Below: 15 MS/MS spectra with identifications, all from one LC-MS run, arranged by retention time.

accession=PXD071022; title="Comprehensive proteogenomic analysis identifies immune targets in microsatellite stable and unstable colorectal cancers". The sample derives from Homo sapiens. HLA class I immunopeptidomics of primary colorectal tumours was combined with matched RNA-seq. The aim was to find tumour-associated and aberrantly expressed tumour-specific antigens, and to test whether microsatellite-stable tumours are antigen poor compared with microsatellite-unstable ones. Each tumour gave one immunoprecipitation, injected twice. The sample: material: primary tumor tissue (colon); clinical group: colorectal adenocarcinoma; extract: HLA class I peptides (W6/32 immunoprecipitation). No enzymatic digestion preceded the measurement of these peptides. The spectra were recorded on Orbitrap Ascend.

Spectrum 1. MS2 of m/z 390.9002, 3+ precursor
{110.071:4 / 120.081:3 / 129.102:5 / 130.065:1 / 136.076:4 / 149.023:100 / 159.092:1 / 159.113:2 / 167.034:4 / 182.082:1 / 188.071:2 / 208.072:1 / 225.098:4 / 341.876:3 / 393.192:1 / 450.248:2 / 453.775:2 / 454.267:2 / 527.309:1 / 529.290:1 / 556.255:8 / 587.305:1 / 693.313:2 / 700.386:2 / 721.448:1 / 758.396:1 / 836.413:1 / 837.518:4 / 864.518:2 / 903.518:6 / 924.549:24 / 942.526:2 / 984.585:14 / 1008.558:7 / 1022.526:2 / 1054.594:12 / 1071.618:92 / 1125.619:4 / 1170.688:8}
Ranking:
- VSKRLHQRF (0.99)
Chemical formula: C52H87N19O12
Monoisotopic mass: 1169.6782 Da
Protein match: Paired amphipathic helix protein Sin3a (SIN3A, Q96ST3)
Position in protein: 1202-1210
Species: Homo sapiens
Annotation: 110.071 imm(H); 120.081 imm(F); 159.113 a2; 450.248 y3; 527.309 y8-H2O++; 587.305 y4; 700.386 y5; 721.448 b6; 984.585 y7; 1054.594 y8-NH3; 1071.618 y8; 1170.688 precursor

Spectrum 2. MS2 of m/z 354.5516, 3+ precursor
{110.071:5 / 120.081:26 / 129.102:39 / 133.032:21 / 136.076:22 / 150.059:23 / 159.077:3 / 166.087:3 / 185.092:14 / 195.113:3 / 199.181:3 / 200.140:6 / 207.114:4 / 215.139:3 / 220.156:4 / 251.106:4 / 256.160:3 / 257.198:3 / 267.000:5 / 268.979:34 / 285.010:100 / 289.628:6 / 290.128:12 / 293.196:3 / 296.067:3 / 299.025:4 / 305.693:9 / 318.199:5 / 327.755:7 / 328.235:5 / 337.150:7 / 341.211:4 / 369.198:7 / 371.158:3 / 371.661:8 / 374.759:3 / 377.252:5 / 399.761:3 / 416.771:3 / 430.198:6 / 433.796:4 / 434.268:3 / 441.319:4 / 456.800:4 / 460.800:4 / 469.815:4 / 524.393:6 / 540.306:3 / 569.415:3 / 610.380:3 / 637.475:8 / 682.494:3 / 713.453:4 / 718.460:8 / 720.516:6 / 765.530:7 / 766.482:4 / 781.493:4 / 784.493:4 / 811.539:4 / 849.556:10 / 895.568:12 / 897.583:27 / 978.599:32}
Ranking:
- KAKKIIETM (0.90)
Chemical formula: C47H88N12O13S
Monoisotopic mass: 1060.6315 Da
Protein match: Kinesin-like protein KIF20B (KIF20B, Q96Q89)
Position in protein: 1747-1755
Species: Homo sapiens
Annotation: 150.059 y1; 200.140 b2; 220.156 b4-NH3++; 251.106 y2; 328.235 b3; 456.800 b8++; 569.415 b5; 682.494 b6; 811.539 b7; 895.568 b8-NH3

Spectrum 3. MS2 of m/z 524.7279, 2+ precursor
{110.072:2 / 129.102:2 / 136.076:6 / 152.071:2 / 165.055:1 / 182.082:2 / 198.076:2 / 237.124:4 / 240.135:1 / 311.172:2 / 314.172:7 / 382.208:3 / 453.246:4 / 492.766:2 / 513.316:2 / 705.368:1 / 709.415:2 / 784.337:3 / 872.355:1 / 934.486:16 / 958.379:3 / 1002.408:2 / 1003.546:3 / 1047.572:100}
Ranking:
- TYDAHHSAF (0.90)
Chemical formula: C47H61N13O15
Monoisotopic mass: 1047.4410 Da
Protein match: Interferon regulatory factor 8 (IRF8, Q02556)
Position in protein: 194-202
Species: Homo sapiens
Annotation: 110.072 imm(H); 136.076 imm(Y); 237.124 y2; 784.337 y7

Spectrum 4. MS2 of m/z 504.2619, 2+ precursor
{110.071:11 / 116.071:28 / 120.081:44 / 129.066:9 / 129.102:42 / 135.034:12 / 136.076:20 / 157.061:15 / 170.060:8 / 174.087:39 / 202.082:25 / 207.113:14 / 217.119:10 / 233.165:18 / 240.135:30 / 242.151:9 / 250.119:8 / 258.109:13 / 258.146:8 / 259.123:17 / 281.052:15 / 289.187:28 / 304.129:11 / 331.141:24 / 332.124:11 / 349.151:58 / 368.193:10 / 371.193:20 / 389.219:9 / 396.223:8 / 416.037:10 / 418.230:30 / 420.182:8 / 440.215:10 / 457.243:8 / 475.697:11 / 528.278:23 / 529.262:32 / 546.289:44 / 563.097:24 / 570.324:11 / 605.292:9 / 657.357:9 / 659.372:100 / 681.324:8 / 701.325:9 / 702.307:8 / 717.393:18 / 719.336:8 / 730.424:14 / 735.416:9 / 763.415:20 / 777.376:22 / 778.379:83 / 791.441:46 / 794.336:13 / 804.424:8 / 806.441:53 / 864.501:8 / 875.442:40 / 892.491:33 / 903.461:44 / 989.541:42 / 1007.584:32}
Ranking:
- NSFLQEKAA (0.99)
Chemical formula: C44H70N12O15
Monoisotopic mass: 1006.5084 Da
Protein match: Homeobox protein Hox-D9 (HOXD9, P28356)
Position in protein: 210-218
Species: Homo sapiens
Annotation: 120.081 imm(F); 174.087 a2; 202.082 b2; 289.187 y3; 331.141 b3-H2O; 332.124 b3-NH3; 349.151 b3; 371.193 internal-LQE; 389.219 internal-FLQ; 418.230 y4; 457.243 internal-QEKA; 528.278 y5-H2O; 529.262 y5-NH3; 546.289 y5; 659.372 y6; 701.325 b6-H2O; 702.307 b6-NH3; 719.336 b6; 806.441 y7

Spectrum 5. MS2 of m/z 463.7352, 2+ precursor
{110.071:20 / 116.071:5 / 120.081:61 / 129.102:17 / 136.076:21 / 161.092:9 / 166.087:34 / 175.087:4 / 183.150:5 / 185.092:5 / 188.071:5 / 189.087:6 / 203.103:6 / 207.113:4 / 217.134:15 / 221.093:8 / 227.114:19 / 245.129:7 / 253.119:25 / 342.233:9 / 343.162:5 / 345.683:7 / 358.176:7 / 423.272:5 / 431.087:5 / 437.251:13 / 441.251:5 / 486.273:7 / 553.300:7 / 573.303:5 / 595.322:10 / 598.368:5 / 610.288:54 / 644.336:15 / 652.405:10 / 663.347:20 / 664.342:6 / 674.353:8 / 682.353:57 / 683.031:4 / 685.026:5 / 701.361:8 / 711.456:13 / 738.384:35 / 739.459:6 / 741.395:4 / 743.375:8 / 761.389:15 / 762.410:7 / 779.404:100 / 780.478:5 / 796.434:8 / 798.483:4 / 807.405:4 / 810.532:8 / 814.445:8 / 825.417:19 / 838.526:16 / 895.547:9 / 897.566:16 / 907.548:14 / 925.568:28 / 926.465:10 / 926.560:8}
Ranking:
- TSKPPYSF (0.98)
Chemical formula: C44H63N9O13
Monoisotopic mass: 925.4545 Da
Protein match: Forkhead box protein N2 (FOXN2, P32314)
Position in protein: 110-117
Species: Homo sapiens
Annotation: 120.081 imm(F); 136.076 imm(Y); 161.092 a2; 166.087 y1; 189.087 b2; 253.119 y2; 358.176 internal-PPY; 486.273 internal-KPPY; 610.288 y5; 674.353 b6; 738.384 y6; 743.375 b7-H2O; 761.389 b7; 807.405 y7-H2O; 825.417 y7; 926.465 precursor

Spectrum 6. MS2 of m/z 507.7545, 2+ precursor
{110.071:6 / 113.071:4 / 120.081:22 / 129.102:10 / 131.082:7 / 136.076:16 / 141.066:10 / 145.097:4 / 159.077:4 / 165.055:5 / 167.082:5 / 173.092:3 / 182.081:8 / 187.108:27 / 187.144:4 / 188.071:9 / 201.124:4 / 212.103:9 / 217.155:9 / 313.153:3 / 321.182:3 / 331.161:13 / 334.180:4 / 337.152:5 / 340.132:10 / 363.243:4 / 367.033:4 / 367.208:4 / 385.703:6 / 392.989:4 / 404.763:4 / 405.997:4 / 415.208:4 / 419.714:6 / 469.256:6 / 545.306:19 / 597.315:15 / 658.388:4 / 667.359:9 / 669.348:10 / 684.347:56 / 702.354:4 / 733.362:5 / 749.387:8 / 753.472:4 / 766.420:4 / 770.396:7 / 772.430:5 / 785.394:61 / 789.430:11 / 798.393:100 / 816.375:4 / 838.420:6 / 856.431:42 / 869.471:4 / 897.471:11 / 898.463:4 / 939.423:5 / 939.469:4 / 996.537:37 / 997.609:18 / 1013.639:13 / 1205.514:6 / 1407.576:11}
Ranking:
- GTATSQRFF (0.99)
Chemical formula: C45H67N13O14
Monoisotopic mass: 1013.4930 Da
Protein match: Protein SGT1 homolog (SUGT1, Q9Y2Z0)
Position in protein: 7-15
Species: Homo sapiens
Annotation: 120.081 imm(F); 131.082 a2; 141.066 b2-H2O; 159.077 b2; 212.103 b3-H2O; 313.153 y2; 331.161 b4; 419.714 y7-H2O++; 469.256 y3; 597.315 y4; 684.347 y5; 702.354 b7; 785.394 y6; 838.420 y7-H2O; 856.431 y7; 939.469 y8-H2O

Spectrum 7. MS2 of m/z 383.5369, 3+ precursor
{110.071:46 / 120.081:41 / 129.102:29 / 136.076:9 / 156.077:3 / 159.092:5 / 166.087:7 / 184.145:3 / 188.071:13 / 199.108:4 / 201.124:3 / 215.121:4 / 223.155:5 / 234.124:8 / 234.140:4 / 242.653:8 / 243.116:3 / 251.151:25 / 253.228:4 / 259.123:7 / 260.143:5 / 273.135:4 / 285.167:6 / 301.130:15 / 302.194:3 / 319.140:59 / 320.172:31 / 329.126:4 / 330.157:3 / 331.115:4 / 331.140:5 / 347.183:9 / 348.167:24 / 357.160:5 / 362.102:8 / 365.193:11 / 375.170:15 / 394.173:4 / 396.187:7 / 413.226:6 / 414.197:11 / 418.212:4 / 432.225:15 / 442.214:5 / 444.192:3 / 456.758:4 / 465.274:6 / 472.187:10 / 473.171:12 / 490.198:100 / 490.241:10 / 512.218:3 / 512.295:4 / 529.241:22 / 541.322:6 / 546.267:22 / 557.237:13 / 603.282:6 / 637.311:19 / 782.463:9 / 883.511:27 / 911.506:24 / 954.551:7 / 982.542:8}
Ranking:
- GARQVFERW (0.90)
Chemical formula: C52H77N17O13
Monoisotopic mass: 1147.5887 Da
Protein match: Crooked neck-like protein 1 (CRNKL1, Q9BZJ0)
Position in protein: 328-336
Species: Homo sapiens
Annotation: 120.081 imm(F); 159.092 imm(W); 285.167 b3; 413.226 b4; 490.241 y3; 512.295 b5; 637.311 y4
Apparently also in the isolation window: KMDDLNLHY [z=3] - 260.143 b2; 319.140 y2; 375.170 b3; 432.225 y3; 490.198 b4; 546.267 y4; 603.282 b5

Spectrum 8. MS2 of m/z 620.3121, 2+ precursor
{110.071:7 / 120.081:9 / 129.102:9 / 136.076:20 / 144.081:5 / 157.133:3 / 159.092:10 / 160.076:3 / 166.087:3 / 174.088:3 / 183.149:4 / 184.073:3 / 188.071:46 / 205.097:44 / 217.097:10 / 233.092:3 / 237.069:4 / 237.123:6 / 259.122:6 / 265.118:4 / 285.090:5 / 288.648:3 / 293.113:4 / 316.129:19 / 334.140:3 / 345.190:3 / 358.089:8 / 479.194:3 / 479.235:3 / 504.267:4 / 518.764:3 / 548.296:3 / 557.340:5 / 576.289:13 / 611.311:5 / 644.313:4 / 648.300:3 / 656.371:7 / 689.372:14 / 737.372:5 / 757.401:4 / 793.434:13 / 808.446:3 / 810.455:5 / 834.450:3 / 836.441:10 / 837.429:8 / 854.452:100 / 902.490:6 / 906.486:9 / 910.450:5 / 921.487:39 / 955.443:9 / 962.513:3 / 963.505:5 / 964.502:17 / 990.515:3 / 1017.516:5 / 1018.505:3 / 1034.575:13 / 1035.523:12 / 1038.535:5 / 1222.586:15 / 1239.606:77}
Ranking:
- NSKKVWYEW (0.99)
Chemical formula: C60H82N14O15
Monoisotopic mass: 1238.6084 Da
Protein match: Protein arginine N-methyltransferase 5 (PRMT5, O14744)
Position in protein: 607-615
Species: Homo sapiens
Annotation: 136.076 imm(Y); 159.092 imm(W); 174.088 a2; 184.073 b2-H2O; 205.097 y1; 316.129 y2-H2O; 334.140 y2; 479.194 y3-H2O; 557.340 b5; 611.311 precursor-H2O++; 906.486 b7; 910.450 y6; 1017.516 b8-H2O; 1018.505 b8-NH3; 1035.523 b8; 1038.535 y7

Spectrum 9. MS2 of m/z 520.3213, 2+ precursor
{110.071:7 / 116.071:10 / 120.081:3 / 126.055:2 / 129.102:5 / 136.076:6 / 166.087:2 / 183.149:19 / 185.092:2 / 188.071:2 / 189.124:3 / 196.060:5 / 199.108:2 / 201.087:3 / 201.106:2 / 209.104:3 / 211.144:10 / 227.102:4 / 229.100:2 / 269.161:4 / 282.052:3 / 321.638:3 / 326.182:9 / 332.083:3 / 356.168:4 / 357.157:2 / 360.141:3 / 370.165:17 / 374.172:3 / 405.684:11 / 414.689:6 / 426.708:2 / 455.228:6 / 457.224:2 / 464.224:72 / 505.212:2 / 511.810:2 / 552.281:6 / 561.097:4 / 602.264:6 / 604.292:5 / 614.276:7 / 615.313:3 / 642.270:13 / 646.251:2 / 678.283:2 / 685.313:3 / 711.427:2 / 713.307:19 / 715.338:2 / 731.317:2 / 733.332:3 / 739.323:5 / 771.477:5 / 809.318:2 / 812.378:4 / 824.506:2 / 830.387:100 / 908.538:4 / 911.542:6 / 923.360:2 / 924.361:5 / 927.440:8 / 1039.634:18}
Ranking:
- KSIVIMVHI (0.90)
Chemical formula: C48H86N12O11S
Monoisotopic mass: 1038.6260 Da
Protein match: Phosducin-like protein (PDCL, Q13371)
Position in protein: 179-187
Species: Homo sapiens
Annotation: 110.071 imm(H); 199.108 b2-NH3; 269.161 y2; 511.810 precursor-NH3++; 711.427 y6; 771.477 b7; 824.506 y7; 908.538 b8; 911.542 y8; 1039.634 precursor

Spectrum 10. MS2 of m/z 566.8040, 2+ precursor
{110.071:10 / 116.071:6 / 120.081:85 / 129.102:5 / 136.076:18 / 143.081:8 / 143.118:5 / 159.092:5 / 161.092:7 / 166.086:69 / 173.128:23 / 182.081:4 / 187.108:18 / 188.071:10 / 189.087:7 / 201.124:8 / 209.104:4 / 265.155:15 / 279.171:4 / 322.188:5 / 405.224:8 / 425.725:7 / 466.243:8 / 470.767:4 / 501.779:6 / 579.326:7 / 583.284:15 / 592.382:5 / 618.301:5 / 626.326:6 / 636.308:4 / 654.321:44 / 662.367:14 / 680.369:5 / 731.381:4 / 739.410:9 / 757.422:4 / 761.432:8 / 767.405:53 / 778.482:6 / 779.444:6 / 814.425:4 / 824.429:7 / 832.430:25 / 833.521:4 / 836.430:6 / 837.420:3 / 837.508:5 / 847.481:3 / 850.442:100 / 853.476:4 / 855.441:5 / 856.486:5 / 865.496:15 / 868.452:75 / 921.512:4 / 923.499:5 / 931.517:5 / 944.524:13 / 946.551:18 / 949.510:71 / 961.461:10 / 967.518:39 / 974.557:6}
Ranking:
- STSGIHAITVF (0.99)
Chemical formula: C51H81N13O16
Monoisotopic mass: 1131.5924 Da
Protein match: Transmembrane channel-like protein 6 (TMC6, Q7Z403)
Position in protein: 374-384
Species: Homo sapiens
Annotation: 110.071 imm(H); 120.081 imm(F); 161.092 a2; 166.086 y1; 173.128 internal-TV-CO; 189.087 b2; 201.124 internal-TV; 209.104 internal-HA; 265.155 y2; 322.188 internal-IHA; 425.725 b9-H2O++; 583.284 b6; 626.326 a7; 636.308 b7-H2O; 654.321 b7; 739.410 a8; 767.405 b8; 850.442 b9-H2O; 868.452 b9; 944.524 y9; 949.510 b10-H2O; 967.518 b10

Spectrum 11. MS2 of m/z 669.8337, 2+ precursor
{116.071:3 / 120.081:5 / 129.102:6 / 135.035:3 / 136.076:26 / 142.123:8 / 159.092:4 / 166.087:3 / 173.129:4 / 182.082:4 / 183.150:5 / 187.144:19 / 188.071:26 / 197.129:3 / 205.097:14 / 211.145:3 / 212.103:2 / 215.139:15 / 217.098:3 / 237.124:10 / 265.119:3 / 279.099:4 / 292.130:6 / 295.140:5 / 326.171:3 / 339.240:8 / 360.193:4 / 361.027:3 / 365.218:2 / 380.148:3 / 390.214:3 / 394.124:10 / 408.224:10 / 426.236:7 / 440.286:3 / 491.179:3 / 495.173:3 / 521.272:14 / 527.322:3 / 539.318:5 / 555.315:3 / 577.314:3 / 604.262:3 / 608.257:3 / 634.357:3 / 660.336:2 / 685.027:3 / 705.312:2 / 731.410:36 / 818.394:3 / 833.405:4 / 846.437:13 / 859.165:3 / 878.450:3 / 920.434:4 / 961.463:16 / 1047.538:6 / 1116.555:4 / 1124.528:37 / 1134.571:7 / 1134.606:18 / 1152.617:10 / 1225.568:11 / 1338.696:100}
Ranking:
- ITYDDPIKTSW (0.99)
Chemical formula: C62H91N13O20
Monoisotopic mass: 1337.6503 Da
Protein match: Probable ATP-dependent RNA helicase DDX41 (DDX41, Q9UJV9)
Position in protein: 136-146
Species: Homo sapiens
Annotation: 136.076 imm(Y); 159.092 imm(W); 183.150 internal-PI-CO; 187.144 a2; 197.129 b2-H2O; 205.097 y1; 211.145 internal-PI; 215.139 b2; 237.124 internal-TY-CO; 265.119 internal-TY; 279.099 internal-YD; 292.130 y2; 326.171 internal-DPI; 339.240 internal-PIK; 360.193 b3-H2O; 380.148 internal-TYD; 394.124 internal-YDD; 440.286 internal-PIKT; 491.179 internal-YDDP; 495.173 internal-TYDD; 521.272 y4; 527.322 internal-PIKTS; 608.257 b5; 634.357 y5; 705.312 b6; 731.410 y6; 818.394 b7; 846.437 y7; 961.463 y8; 1047.538 b9; 1116.555 b10-H2O; 1124.528 y9; 1134.571 b10; 1225.568 y10

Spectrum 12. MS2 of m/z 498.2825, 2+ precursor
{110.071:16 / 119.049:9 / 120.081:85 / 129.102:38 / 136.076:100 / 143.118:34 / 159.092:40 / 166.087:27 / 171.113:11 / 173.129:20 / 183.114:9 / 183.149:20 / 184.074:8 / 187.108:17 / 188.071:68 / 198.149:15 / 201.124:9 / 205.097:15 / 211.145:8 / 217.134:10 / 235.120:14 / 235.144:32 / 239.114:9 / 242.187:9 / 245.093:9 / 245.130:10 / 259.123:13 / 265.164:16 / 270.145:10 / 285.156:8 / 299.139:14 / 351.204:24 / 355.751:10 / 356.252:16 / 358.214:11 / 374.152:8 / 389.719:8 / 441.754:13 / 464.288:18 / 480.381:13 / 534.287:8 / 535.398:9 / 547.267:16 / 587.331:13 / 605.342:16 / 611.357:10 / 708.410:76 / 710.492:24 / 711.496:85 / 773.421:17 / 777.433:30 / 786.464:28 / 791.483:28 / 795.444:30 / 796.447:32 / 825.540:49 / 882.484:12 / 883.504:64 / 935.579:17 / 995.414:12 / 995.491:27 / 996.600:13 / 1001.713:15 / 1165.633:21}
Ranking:
- LSSPFLKGF (0.99)
Chemical formula: C49H74N10O12
Monoisotopic mass: 994.5488 Da
Protein match: SLC35A4 upstream open reading frame protein (SLC35A4, L0R6Q1)
Position in protein: 43-51
Species: Homo sapiens
Annotation: 120.081 imm(F); 166.087 y1; 173.129 a2; 183.114 b2-H2O; 201.124 b2; 205.097 y2-H2O; 270.145 b3-H2O; 351.204 y3; 358.214 internal-PFL; 464.288 y4; 611.357 y5; 708.410 y6; 777.433 y7-H2O; 795.444 y7

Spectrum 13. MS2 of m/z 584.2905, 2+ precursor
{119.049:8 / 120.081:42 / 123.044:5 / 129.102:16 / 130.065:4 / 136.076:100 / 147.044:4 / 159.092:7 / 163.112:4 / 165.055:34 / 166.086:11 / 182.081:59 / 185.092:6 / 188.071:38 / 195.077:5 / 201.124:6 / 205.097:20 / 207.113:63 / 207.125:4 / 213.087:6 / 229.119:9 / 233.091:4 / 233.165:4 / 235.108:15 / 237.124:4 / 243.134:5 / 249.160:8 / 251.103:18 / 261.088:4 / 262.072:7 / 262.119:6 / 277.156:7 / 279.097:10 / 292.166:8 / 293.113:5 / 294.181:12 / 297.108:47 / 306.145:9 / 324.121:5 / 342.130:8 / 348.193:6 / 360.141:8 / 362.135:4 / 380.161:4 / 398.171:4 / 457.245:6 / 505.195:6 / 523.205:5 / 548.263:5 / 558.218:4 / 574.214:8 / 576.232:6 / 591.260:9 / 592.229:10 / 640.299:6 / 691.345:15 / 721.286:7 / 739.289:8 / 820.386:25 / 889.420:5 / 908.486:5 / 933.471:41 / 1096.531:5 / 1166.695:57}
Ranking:
- AYLESFYKF (0.99)
Chemical formula: C59H78N10O15
Monoisotopic mass: 1166.5648 Da
Protein match: V-type proton ATPase subunit d 1 (ATP6V0D1, P61421)
Position in protein: 188-196
Species: Homo sapiens
Annotation: 120.081 imm(F); 136.076 imm(Y); 166.086 y1; 207.113 a2; 235.108 b2; 277.156 y2-NH3; 294.181 y2; 348.193 b3; 380.161 internal-SFY-H2O; 398.171 internal-SFY; 457.245 y3; 691.345 y5; 820.386 y6; 933.471 y7; 1096.531 y8

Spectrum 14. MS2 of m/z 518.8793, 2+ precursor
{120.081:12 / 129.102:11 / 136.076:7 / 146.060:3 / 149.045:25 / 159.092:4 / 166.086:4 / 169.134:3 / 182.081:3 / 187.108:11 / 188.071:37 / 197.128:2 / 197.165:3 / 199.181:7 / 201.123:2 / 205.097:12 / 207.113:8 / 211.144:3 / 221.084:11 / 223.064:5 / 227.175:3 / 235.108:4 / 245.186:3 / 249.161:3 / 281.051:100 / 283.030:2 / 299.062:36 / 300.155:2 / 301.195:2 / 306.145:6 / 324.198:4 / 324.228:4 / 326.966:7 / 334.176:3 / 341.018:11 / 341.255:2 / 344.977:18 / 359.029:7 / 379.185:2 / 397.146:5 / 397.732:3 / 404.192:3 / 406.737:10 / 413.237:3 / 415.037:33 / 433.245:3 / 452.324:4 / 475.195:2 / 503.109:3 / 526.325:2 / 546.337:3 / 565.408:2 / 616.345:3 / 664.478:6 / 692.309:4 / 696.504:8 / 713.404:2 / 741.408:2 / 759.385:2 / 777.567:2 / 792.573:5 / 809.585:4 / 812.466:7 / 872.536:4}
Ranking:
- KVLPLLKII (0.90)
Chemical formula: C52H97N11O10
Monoisotopic mass: 1035.7420 Da
Annotation: 211.144 b2-NH3; 227.175 y2-H2O; 245.186 y2; 324.228 b3-NH3; 341.255 b3; 664.478 b6; 696.504 y6; 792.573 b7; 809.585 y7

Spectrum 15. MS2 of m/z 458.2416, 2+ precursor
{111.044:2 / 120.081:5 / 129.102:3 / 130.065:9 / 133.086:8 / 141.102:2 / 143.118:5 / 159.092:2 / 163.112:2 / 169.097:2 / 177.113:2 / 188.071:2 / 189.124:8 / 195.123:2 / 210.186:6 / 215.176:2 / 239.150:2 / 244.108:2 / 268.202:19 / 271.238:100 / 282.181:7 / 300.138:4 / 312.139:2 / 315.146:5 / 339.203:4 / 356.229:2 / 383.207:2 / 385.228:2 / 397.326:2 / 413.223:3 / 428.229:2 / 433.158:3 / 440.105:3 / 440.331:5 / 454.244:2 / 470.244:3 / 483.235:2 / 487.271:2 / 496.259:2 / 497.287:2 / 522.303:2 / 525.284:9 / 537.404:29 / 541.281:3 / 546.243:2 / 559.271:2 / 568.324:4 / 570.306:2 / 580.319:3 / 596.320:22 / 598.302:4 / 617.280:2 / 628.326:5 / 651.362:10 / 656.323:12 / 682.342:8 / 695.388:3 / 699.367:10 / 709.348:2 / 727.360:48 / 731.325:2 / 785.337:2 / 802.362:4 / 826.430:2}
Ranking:
- MPALGWAVA (0.99)
Chemical formula: C43H66N10O10S
Monoisotopic mass: 914.4684 Da
Protein match: Diamine oxidase [copper-containing] (AOC1, P19801)
Position in protein: 1-9
Species: Homo sapiens
Annotation: 159.092 imm(W); 189.124 y2; 300.138 b3; 385.228 a4; 413.223 b4; 428.229 y4-H2O; 470.244 b5; 628.326 a6; 656.323 b6; 699.367 a7; 709.348 b7-H2O; 727.360 b7; 826.430 b8